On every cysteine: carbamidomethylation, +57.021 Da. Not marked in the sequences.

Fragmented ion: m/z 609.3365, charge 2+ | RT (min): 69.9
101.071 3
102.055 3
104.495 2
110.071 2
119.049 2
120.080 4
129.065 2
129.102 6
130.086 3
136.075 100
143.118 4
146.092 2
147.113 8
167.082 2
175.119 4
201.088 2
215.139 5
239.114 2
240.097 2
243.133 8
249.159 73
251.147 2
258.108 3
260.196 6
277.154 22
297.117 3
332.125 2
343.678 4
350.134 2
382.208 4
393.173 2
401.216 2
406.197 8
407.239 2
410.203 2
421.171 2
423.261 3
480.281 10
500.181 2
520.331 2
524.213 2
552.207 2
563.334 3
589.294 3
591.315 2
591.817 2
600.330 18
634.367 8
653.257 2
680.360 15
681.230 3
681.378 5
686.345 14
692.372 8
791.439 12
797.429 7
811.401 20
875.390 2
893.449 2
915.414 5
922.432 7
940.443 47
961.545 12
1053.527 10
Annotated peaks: p-18^2+ = 600.330; y6 = 791.439; y8 = 961.545; y5 = 692.372; immonium F = 120.080; y1 = 175.119; b3-17 = 297.117; y4 = 563.334; immonium E = 102.055; a1 = 101.071; b2-18 = 239.114; b2-17 = 240.097; b4-17 = 410.203
Peptide: QQGIVEQFIR, 90%
Calculated monoisotopic mass: 1216.6564 Da; Mass error: +1.7 ppm; Intensity explained: 14%; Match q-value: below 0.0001; Neutral mass: 1216.658 Da; Residues whose order the peaks leave open: G3-I4, Q7-I9
Likely also present: YLEMAEGYIK/2 at m/z 608.80, with y1 = 147.113; y2 = 260.196; b2 = 277.154; b3 = 406.197; y3 = 423.261; y4 = 480.281; y6 = 680.360; y7 = 811.401; y8 = 940.443; y9 = 1053.527

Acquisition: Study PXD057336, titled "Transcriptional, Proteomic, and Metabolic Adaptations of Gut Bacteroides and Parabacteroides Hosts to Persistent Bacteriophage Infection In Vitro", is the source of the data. The digest was prepared with trypsin. MS/MS on Orbitrap Exploris 480, fragmentation by HCD.